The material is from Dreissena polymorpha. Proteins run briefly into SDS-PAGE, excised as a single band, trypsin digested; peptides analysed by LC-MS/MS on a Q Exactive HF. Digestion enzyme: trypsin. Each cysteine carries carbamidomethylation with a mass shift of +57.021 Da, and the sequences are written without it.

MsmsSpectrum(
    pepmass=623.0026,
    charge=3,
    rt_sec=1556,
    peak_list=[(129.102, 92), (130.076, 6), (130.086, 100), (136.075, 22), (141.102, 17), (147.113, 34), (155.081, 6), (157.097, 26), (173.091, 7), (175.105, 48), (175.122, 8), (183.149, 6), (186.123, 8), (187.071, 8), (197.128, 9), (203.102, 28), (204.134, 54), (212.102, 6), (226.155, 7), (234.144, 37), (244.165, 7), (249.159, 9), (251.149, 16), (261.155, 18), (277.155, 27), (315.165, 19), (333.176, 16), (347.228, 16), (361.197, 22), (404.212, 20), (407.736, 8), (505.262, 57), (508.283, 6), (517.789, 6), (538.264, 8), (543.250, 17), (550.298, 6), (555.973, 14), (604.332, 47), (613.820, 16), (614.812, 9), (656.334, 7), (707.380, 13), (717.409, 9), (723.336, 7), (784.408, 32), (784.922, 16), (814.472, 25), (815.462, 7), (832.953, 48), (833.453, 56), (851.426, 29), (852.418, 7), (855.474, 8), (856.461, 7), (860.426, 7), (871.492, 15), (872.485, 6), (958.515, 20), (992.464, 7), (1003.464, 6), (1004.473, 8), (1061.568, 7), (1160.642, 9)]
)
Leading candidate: TTPPKQQQSGPLVTAEGK, probability 99%
PTMs: none | Chemical formula: C80H135N23O28 | Monoisotopic mass: 1865.9847 Da | Precursor mass error: +0.7 ppm | Share of listed intensity explained: 60% | Cleavages seen: 11 of 17 | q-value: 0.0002 | Species: Dreissena polymorpha | Measured neutral mass: 1865.986 Da | Order taken from the database: P3-Q8
Peak assignments:
ion	m/z
y1	147.113
y2	204.134
y3	333.176
y4	404.212
y5	505.262
y6	604.332
y7	717.409
y8	814.472
y8(2+)	407.736
y9	871.492
y10	958.515
y16(2+)	832.953
b2	203.102
y1-H2O	129.102
y1-NH3	130.086
y2-H2O	186.123
y3-H2O	315.165
b5-NH3	508.283
a2	175.105
internal GP	155.081
internal TA	173.091
internal EG	187.071
internal PK	226.155
internal PPKQQQ	707.380
y16(2+) isotope	833.453